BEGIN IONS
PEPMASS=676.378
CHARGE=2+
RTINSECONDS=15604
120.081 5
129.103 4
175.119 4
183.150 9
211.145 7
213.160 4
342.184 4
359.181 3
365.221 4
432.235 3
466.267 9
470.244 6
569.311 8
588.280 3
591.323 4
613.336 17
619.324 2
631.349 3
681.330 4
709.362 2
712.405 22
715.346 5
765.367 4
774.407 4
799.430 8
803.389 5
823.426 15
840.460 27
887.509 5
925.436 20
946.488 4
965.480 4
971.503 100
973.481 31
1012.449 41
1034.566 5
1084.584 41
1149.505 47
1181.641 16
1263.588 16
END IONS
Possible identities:
1. VAPLMQVFTFAK [almost certain]
Modified residues: none | Share of listed intensity explained: 54% | Cleavages seen: 8 of 11 | Protein's organism: Toxoplasma gondii | Measured neutral mass: 1350.741 Da | Residues the ladder does not order: V1-A2, F10-K12
Identified fragments: [(120.081, "imm(F)"), (129.103, "y_1-H2O"), (183.150, "int. PL-CO"), (211.145, "int. PL"), (342.184, "int. PLM"), (365.221, "y_3"), (466.267, "y_4"), (470.244, "int. PLMQ"), (569.311, "int. PLMQV"), (591.323, "y_10(2+)"), (613.336, "y_5"), (712.405, "y_6"), (840.460, "y_7"), (971.503, "y_8"), (1084.584, "y_9"), (1181.641, "y_10")]

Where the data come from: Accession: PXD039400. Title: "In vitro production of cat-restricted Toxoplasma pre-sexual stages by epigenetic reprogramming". The study's record names Homo sapiens and Toxoplasma gondii RH. Sample details: strain: RH AP2XII-1 mAID / AP2XI-2 mAID; material: infected human foreskin fibroblast cells; genotype: AP2XII-1 and AP2XI-2 conditional double knockdown (auxin-inducible degron); treatment: indole-3-acetic acid (AP2 depletion); time: 48 h; medium: DMEM with 10% fetal bovine serum. Enzyme: trypsin. Instrument for these spectra: Q Exactive HF.